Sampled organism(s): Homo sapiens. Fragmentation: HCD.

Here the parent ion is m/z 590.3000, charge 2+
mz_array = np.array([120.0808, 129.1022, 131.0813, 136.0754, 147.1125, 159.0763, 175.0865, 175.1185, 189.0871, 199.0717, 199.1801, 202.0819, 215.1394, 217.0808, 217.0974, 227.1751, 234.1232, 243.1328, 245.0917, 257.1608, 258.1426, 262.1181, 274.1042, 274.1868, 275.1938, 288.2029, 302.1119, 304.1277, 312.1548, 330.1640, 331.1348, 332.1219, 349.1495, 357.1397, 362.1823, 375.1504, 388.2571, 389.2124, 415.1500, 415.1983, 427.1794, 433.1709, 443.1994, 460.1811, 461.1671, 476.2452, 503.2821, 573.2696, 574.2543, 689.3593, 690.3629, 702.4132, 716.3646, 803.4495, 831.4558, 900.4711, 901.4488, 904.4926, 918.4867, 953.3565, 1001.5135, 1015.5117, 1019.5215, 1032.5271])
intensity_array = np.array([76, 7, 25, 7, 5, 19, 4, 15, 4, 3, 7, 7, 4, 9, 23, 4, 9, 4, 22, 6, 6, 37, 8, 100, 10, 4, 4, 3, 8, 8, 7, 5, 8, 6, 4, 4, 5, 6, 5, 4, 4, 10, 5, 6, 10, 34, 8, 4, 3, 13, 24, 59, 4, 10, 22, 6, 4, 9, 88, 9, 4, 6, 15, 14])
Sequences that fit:
- FNSELLSDVR | 90%
Modifications: none; Precursor error: -6.5 ppm; Backbone bonds with an ion: 8 of 9; Organism: Homo sapiens; Precursor neutral mass: 1178.585 Da
Annotation: {"F immonium": 120.0808, "y1": 175.1185, "internal SE-CO": 189.0871, "internal SE-H2O": 199.0717, "internal LL-CO": 199.1801, "internal NS": 202.0819, "internal EL-CO": 215.1394, "internal SE": 217.0808, "internal LL": 227.1751, "a2": 234.1232, "internal EL": 243.1328, "b2-NH3": 245.0917, "y2-NH3": 257.1608, "b2": 262.1181, "y2": 274.1868, "internal SEL-H2O": 312.1548, "internal SEL": 330.1640, "b3-NH3": 332.1219, "b3": 349.1495, "y3": 389.2124, "b4-H2O": 460.1811, "b4-NH3": 461.1671, "y4": 476.2452, "b5-H2O": 573.2696, "b5-NH3": 574.2543, "y6": 702.4132, "y7": 831.4558, "y8-H2O": 900.4711, "y8": 918.4867, "y9-NH3": 1015.5117, "y9": 1032.5271}